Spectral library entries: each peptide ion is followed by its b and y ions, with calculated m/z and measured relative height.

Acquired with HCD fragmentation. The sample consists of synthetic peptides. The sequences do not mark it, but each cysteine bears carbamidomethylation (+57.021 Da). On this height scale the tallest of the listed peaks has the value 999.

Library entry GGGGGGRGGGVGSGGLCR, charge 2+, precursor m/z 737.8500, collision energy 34
172.072 [56] b3
175.119 [634] y1
229.093 [90] b4
286.115 [121] b5
335.150 [126] y2
448.234 [64] y3
499.237 [257] b7
505.255 [76] y4
556.259 [64] b8
562.277 [217] y5
566.786 [60] y12++
613.280 [70] b9
649.309 [201] y6
652.318 [54] y15++
670.302 [93] b10
680.829 [111] y16++
706.330 [658] y7
709.339 [75] y17++
769.370 [183] b11
805.398 [149] y8
826.391 [188] b12
862.420 [245] y9
913.423 [102] b13
919.441 [258] y10
970.445 [109] b14
976.463 [999] y11
1027.466 [355] b15
1140.550 [362] b16
1300.581 [146] b17

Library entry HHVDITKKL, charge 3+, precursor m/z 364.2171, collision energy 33
132.102 [65] y1
138.066 [57] b2++
187.600 [16] b3++
245.114 [376] b4++
245.173 [31] y4++
260.197 [450] y2
275.125 [999] b2
301.715 [25] y5++
359.229 [11] y6++
374.194 [136] b3
388.292 [133] y3
477.293 [20] y8++
480.275 [10] b8++
489.220 [593] b4
489.340 [203] y4
602.305 [59] b5
602.424 [27] y5
717.451 [26] y6
816.519 [5] y7
831.447 [7] b7

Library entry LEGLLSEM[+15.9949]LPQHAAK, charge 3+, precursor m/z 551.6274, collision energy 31
145.097 [171] y3++
147.113 [347] y1
218.150 [147] y2
243.134 [777] b2
289.187 [150] y3
300.155 [487] b3
326.182 [97] y6++
413.239 [108] b4
426.246 [131] y4
456.242 [119] y8++
554.305 [37] y5
564.279 [507] y10++
620.821 [524] y11++
651.357 [999] y6
677.363 [133] y12++
705.874 [611] y13++
742.398 [67] b7
764.441 [198] y7
770.395 [250] y14++
911.477 [148] y8
1040.519 [84] y9
1127.551 [227] y10

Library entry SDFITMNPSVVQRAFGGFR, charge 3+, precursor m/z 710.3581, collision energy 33
175.119 [62] y1
203.066 [97] b2
322.187 [5] y2
350.135 [295] b3
436.230 [18] y4
463.219 [27] b4
519.286 [21] y9++
583.299 [19] y5
612.336 [17] y11++
654.336 [26] y6
660.862 [433] y12++
717.884 [317] y13++
783.404 [349] y14++
833.928 [999] y15++
890.470 [272] y16++
964.004 [50] y17++
1021.517 [19] y18++

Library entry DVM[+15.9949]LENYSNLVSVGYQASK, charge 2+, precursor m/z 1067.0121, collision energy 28
147.113 [37] y1
215.103 [45] b2
234.145 [109] y2
305.182 [160] y3
362.138 [479] b3
433.241 [134] y4
475.222 [165] b4
596.304 [82] y5
604.265 [178] b5
653.325 [853] y6
718.308 [80] b6
752.394 [212] y7
839.426 [999] y8
881.371 [276] b7
886.447 [9] y16++
938.494 [357] y9
959.964 [43] y17++
968.403 [48] b8
1051.578 [127] y10
1082.446 [28] b9
1165.621 [153] y11
1195.530 [213] b10
1252.653 [411] y12
1294.598 [111] b11
1381.630 [10] b12
1415.717 [151] y13
1480.699 [8] b13
1529.759 [184] y14
1658.802 [77] y15
1771.886 [22] y16

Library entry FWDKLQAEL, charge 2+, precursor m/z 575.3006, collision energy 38
132.102 [999] y1
332.182 [58] y3
334.155 [642] b2
449.182 [431] b3
460.240 [115] y4
573.324 [39] y5
577.277 [143] b4
690.361 [352] b5
701.419 [112] y6
816.446 [303] y7
818.420 [135] b6
889.457 [127] b7
1002.525 [66] y8